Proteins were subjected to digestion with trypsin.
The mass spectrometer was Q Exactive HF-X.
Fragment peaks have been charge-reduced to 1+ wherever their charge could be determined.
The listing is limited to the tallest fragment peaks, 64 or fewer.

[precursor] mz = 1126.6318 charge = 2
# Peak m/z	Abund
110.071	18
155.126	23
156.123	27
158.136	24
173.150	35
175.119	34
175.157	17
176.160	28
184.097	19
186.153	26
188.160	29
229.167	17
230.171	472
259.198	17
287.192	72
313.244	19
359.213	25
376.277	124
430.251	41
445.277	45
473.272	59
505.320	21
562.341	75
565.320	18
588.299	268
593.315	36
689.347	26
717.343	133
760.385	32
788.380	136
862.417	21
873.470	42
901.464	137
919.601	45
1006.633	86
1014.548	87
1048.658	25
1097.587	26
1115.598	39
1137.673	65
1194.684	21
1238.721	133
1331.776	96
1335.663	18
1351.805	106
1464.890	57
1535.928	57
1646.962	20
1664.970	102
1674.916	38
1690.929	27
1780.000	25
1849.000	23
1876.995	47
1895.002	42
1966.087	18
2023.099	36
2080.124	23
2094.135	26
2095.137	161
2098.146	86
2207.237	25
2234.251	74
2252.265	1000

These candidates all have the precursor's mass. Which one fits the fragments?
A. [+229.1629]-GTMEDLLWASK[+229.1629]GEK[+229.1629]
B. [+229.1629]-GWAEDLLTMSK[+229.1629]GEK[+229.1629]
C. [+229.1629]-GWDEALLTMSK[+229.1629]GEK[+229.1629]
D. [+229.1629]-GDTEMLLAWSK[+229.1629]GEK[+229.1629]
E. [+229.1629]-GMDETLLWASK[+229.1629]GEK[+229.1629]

Choice C ([+229.1629]-GWDEALLTMSK[+229.1629]GEK[+229.1629]).

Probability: 99%
Ions assigned: 230.171 is intact tag | 259.198 is a1 | 287.192 is b1 | 376.277 is y1 | 445.277 is a2 | 473.272 is b2 | 505.320 is y2 | 562.341 is y3 | 588.299 is b3 | 689.347 is a4 | 717.343 is b4 | 760.385 is a5 | 788.380 is b5 | 873.470 is a6 | 901.464 is b6 | 919.601 is y4 | 1006.633 is y5 | 1014.548 is b7 | 1097.587 is b8-H2O | 1115.598 is b8 | 1137.673 is y6 | 1238.721 is y7 | 1351.805 is y8 | 1464.890 is y9 | 1535.928 is y10 | 1646.962 is y11-H2O | 1664.970 is y11 | 1690.929 is b11 | 1780.000 is y12 | 1849.000 is a13 | 1876.995 is b13 | 1966.087 is y13 | 2252.265 is precursor